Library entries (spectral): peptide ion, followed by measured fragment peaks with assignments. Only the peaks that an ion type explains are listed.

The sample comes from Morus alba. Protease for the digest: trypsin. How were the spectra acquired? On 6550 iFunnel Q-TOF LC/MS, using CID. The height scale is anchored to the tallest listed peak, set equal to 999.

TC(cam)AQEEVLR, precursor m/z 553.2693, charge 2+
74.059 280 <a1>
84.044 71 <immonium E-H2O>
101.071 243 <immonium Q>
133.043 52 <immonium C(cam)>
175.117 164 <y1>
234.089 221 <a2>
262.085 999 <b2>
288.202 134 <y2>
333.120 274 <b3>
387.274 63 <y3>
461.173 82 <b4>
502.751 223 <y8++>
516.308 101 <y4>
645.354 315 <y5>
773.412 359 <y6>
827.426 126 <y7-NH3>
844.449 807 <y7>
Conf.: confident

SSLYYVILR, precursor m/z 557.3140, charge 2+
72.080 879 <immonium V>
86.095 999 <immonium L/I>
175.072 324 <b2>
270.145 384 <b3-H2O>
451.227 284 <b4>
470.296 355 <y7++>
500.360 185 <y4>
663.418 568 <y5>
826.486 293 <y6>
939.569 223 <y7>
Conf.: probable

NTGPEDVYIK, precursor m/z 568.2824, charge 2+
87.054 328 <a1>
188.101 810 <a2>
199.070 121 <b2-NH3>
216.098 965 <b2>
260.200 96 <y2>
273.118 201 <b3>
423.260 584 <y3>
432.230 87 <y7++>
460.736 146 <y8++>
511.265 126 <y9++>
559.281 477 <prec-H2O++>
559.774 676 <prec-NH3++>
637.354 150 <y5>
845.448 83 <y7-H2O>
863.453 393 <y7>
920.472 999 <y8>
Conf.: confident

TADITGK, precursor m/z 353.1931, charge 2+
74.059 538 <a1>
84.080 545 <immonium K-NH3>
86.095 272 <immonium L/I>
145.097 999 <a2>
173.091 654 <b2>
187.072 162 <internal AD>
201.121 62 <y4-NH3++>
204.133 203 <y2>
270.105 111 <b3-H2O>
288.119 122 <b3>
305.180 311 <y3>
401.199 161 <b4>
418.264 173 <y4>
533.290 809 <y5>
586.312 81 <y6-H2O>
604.324 513 <y6>
Conf.: confident

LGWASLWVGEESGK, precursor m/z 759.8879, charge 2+
86.096 545 <immonium L/I>
159.090 999 <immonium W>
204.131 460 <y2>
291.166 202 <y3>
315.142 177 <internal GWA>
357.195 319 <b3>
428.229 198 <b4>
549.248 229 <y5>
606.269 488 <y6>
705.343 184 <y7>
891.420 502 <y8>
913.478 150 <b8>
1004.518 239 <y9>
1091.531 156 <y10>
1162.580 193 <y11>
Conf.: confident